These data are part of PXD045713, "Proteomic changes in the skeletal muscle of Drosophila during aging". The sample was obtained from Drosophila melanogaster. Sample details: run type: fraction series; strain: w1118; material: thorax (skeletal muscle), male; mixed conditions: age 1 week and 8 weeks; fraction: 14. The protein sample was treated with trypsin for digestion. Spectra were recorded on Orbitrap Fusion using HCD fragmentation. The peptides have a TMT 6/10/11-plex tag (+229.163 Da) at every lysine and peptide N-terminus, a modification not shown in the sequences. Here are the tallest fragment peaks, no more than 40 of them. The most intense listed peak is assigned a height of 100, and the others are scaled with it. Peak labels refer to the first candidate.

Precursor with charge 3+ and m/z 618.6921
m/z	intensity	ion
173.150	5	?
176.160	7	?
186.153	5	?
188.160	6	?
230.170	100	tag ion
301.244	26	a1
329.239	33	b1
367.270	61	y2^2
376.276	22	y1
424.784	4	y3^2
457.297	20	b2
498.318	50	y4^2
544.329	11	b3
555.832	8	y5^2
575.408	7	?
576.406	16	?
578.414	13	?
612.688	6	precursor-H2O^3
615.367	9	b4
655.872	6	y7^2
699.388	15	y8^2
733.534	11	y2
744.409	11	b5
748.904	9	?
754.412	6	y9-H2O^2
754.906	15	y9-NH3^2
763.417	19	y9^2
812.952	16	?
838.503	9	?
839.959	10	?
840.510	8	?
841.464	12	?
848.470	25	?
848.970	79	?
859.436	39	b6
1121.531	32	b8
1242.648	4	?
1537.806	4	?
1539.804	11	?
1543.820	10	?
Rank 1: VQSAEDFDKK, probability 0.99
Modified residues: only the fixed ones; Theoretical neutral mass: 1853.0503 Da; Matched intensity: 66%; Bond coverage: 9 of 9; Protein match: GEO01508p1 (Dmel\CG8993, Q9W022); Observed mass: 1853.054 Da; Order taken from the database: none